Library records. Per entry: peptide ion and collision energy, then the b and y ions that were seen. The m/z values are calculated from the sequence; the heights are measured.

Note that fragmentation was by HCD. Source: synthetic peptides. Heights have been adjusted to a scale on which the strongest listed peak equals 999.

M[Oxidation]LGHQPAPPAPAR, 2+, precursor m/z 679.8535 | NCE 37
peak_mz 175.119 y 50 id y1
peak_mz 261.127 y 60 id b2
peak_mz 304.679 y 20 id y6²⁺
peak_mz 318.148 y 30 id b3
peak_mz 343.209 y 50 id y3
peak_mz 455.207 y 140 id b4
peak_mz 511.299 y 40 id y5
peak_mz 521.283 y 20 id y10²⁺
peak_mz 583.266 y 90 id b5
peak_mz 608.352 y 250 id y6
peak_mz 679.389 y 80 id y7
peak_mz 751.356 y 20 id b7
peak_mz 776.441 y 999 id y8
peak_mz 904.500 y 170 id y9
peak_mz 1041.559 y 50 id y10
peak_mz 1098.580 y 70 id y11

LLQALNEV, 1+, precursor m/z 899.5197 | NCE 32
peak_mz 227.175 y 280 id b2
peak_mz 247.129 y 30 id y2
peak_mz 355.234 y 789 id b3
peak_mz 361.172 y 110 id y3
peak_mz 426.271 y 999 id b4
peak_mz 474.256 y 40 id y4
peak_mz 539.355 y 100 id b5
peak_mz 653.398 y 50 id b6
peak_mz 782.441 y 120 id b7

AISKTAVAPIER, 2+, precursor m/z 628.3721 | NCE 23
peak_mz 492.795 y 250 id y9²⁺
peak_mz 536.311 y 999 id y10²⁺
peak_mz 585.336 y 500 id y5
peak_mz 684.404 y 500 id y6
peak_mz 755.441 y 500 id y7
peak_mz 856.489 y 999 id y8

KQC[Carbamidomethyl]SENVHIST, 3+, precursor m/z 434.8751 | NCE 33
peak_mz 120.066 y 999 id y1
peak_mz 207.098 y 161 id y2
peak_mz 209.099 y 46 id b3²⁺
peak_mz 257.161 y 103 id b2
peak_mz 417.191 y 390 id b3
peak_mz 457.241 y 230 id y4
peak_mz 492.222 y 482 id b8²⁺
peak_mz 504.223 y 356 id b4
peak_mz 548.764 y 46 id b9²⁺
peak_mz 556.309 y 80 id y5
peak_mz 592.280 y 69 id b10²⁺
peak_mz 633.266 y 149 id b5
peak_mz 670.352 y 161 id y6
peak_mz 747.309 y 115 id b6
peak_mz 846.377 y 299 id b7
peak_mz 983.436 y 34 id b8

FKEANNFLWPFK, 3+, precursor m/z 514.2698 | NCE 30
peak_mz 147.113 y 140 id y1
peak_mz 289.160 y 30 id y4²⁺
peak_mz 294.181 y 160 id y2
peak_mz 352.672 y 60 id b6²⁺
peak_mz 391.234 y 869 id y3
peak_mz 577.313 y 999 id y4
peak_mz 590.293 y 100 id b5
peak_mz 690.397 y 230 id y5
peak_mz 704.336 y 320 id b6
peak_mz 837.466 y 90 id y6
peak_mz 851.405 y 390 id b7
peak_mz 964.489 y 110 id b8

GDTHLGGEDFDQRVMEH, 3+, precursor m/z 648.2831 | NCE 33
peak_mz 156.077 y 999 id y1
peak_mz 173.056 y 30 id b2
peak_mz 274.103 y 10 id b3
peak_mz 285.119 y 120 id y2
peak_mz 384.170 y 30 id b8²⁺
peak_mz 400.198 y 330 id y6²⁺
peak_mz 411.162 y 350 id b4
peak_mz 416.160 y 70 id y3
peak_mz 515.228 y 20 id y4
peak_mz 524.246 y 180 id b5
peak_mz 531.245 y 100 id y8²⁺
peak_mz 581.268 y 40 id b6
peak_mz 588.759 y 40 id y9²⁺
peak_mz 638.289 y 20 id b7
peak_mz 653.280 y 20 id y10²⁺
peak_mz 671.329 y 40 id y5
peak_mz 681.791 y 60 id y11²⁺
peak_mz 710.302 y 340 id y12²⁺
peak_mz 714.811 y 40 id b13²⁺
peak_mz 764.345 y 30 id b14²⁺
peak_mz 766.844 y 180 id y13²⁺
peak_mz 767.332 y 150 id b8
peak_mz 799.388 y 110 id y6
peak_mz 829.865 y 30 id b15²⁺
peak_mz 835.373 y 20 id y14²⁺
peak_mz 882.359 y 60 id b9
peak_mz 894.386 y 50 id b16²⁺
peak_mz 914.415 y 70 id y7
peak_mz 1061.483 y 40 id y8
peak_mz 1144.454 y 50 id b11
peak_mz 1176.510 y 40 id y9
peak_mz 1419.596 y 20 id y12

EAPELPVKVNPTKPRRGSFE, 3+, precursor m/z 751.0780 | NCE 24
peak_mz 540.266 y 77 id b5
peak_mz 750.925 y 154 id b14²⁺
peak_mz 856.484 y 999 id y15²⁺
peak_mz 913.026 y 154 id y16²⁺
peak_mz 1026.073 y 231 id y18²⁺

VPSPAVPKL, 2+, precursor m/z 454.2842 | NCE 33
peak_mz 132.102 y 50 id y1
peak_mz 197.128 y 170 id b2
peak_mz 260.197 y 90 id y2
peak_mz 284.160 y 90 id b3
peak_mz 312.708 y 559 id y6²⁺
peak_mz 356.224 y 60 id y7²⁺
peak_mz 357.250 y 999 id y3
peak_mz 404.750 y 310 id y8²⁺
peak_mz 452.250 y 280 id b5
peak_mz 456.318 y 90 id y4
peak_mz 527.355 y 80 id y5
peak_mz 551.319 y 80 id b6
peak_mz 624.408 y 519 id y6
peak_mz 711.440 y 270 id y7
peak_mz 808.493 y 140 id y8

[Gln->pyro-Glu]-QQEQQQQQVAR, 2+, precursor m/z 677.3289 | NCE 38
peak_mz 175.119 y 370 id y1
peak_mz 240.098 y 999 id b2
peak_mz 246.156 y 599 id y2
peak_mz 345.224 y 320 id y3
peak_mz 369.140 y 290 id b3
peak_mz 473.283 y 350 id y4
peak_mz 497.199 y 90 id b4
peak_mz 601.342 y 400 id y5
peak_mz 625.258 y 70 id b5
peak_mz 729.400 y 480 id y6
peak_mz 753.316 y 20 id b6
peak_mz 857.459 y 380 id y7
peak_mz 881.375 y 10 id b7
peak_mz 985.517 y 100 id y8
peak_mz 1114.560 y 30 id y9

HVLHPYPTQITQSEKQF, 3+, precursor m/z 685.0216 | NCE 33
peak_mz 166.086 y 454 id y1
peak_mz 237.135 y 91 id b2
peak_mz 244.142 y 54 id b4²⁺
peak_mz 294.145 y 345 id y2
peak_mz 350.219 y 490 id b3
peak_mz 374.200 y 127 id b6²⁺
peak_mz 422.240 y 509 id y3
peak_mz 473.251 y 345 id b8²⁺
peak_mz 487.278 y 418 id b4
peak_mz 537.280 y 999 id b9²⁺
peak_mz 551.282 y 127 id y4
peak_mz 593.822 y 272 id b10²⁺
peak_mz 638.314 y 309 id y5
peak_mz 644.346 y 127 id b11²⁺
peak_mz 708.375 y 109 id b12²⁺
peak_mz 747.394 y 200 id b6
peak_mz 751.891 y 54 id b13²⁺
peak_mz 766.373 y 182 id y6
peak_mz 816.412 y 127 id b14²⁺
peak_mz 867.421 y 509 id y7
peak_mz 945.494 y 91 id b8
peak_mz 980.505 y 254 id y8
peak_mz 1073.553 y 363 id b9
peak_mz 1108.563 y 91 id y9
peak_mz 1186.637 y 109 id b10
peak_mz 1287.684 y 73 id b11
peak_mz 1306.664 y 54 id y11